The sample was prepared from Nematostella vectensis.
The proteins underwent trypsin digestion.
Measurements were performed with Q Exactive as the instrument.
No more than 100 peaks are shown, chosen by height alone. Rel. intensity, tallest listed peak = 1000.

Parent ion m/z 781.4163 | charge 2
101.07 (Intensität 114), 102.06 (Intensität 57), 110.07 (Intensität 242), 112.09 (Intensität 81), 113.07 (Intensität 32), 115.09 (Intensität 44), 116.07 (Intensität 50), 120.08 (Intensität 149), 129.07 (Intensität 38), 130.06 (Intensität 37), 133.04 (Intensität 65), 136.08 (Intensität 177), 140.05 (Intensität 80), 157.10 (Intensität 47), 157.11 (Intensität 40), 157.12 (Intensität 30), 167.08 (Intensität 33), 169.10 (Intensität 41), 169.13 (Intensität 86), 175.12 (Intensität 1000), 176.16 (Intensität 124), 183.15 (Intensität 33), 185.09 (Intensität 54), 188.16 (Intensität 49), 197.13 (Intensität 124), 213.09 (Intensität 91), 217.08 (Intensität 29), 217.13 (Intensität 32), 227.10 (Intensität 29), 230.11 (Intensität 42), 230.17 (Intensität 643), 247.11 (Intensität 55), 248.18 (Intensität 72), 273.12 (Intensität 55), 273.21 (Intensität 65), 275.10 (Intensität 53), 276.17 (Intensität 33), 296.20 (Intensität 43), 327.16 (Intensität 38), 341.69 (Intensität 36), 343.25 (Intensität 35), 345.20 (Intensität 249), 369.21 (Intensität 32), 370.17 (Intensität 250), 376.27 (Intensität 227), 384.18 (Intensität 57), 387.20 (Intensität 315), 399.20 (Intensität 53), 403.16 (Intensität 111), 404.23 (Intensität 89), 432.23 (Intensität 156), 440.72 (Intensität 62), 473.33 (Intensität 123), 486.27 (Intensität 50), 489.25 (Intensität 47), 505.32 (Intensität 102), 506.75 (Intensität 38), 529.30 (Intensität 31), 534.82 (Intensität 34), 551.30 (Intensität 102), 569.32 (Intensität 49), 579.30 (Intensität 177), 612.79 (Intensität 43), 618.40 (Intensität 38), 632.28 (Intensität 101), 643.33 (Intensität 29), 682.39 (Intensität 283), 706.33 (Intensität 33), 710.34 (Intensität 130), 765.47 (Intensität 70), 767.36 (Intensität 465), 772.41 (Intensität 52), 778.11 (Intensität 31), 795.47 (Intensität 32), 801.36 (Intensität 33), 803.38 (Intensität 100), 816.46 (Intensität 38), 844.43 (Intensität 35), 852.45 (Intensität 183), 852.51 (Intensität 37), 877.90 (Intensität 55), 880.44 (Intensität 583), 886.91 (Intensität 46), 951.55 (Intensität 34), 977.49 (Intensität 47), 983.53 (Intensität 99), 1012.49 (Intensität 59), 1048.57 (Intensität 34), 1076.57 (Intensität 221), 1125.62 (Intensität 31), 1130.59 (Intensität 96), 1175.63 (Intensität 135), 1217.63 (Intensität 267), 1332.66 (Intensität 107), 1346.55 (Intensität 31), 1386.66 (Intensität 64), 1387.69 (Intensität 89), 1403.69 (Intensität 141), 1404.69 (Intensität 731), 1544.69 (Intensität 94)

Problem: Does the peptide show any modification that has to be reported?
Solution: Yes, it has a TMT 6/10/11-plex tag on the N-terminus.

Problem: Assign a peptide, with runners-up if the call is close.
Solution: (+229.16)-DSFMGLPVVPDR (confidence 99%)

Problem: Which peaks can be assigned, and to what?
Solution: 175.12 (y1) | 387.20 (y3) | 486.27 (y4) | 682.39 (y6) | 795.47 (y7) | 983.53 (y9) | 1130.59 (y10) | 1217.63 (y11) | 345.20 (b1) | 432.23 (b2) | 579.30 (b3) | 710.34 (b4) | 767.36 (b5) | 880.44 (b6) | 977.49 (b7) | 1076.57 (b8) | 1175.63 (b9) | 157.11 (y1-H2O) | 273.12 (y2-NH3) | 370.17 (y3-NH3) | 404.23 (a2) | 551.30 (a3) | 852.45 (a6) | 1048.57 (a8) | 772.41 (precursor-H2O^2) | 169.13 (int. PV-CO) | 185.09 (int. PD-CO) | 197.13 (int. PV) | 213.09 (int. PD) | 296.20 (int. PVV) | 399.20 (int. MGLP) | 112.09 (Imm-R-NH3) | 120.08 (Imm-F) | 230.17 (intact tag)

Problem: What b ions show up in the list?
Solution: b1, b2, b3, b4, b5, b6, b7, b8 and b9.

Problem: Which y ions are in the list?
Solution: y1, y3, y4, y6, y7, y9, y10 and y11.

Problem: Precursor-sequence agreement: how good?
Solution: Error in ppm: +0.5 (calculated m/z 781.4159).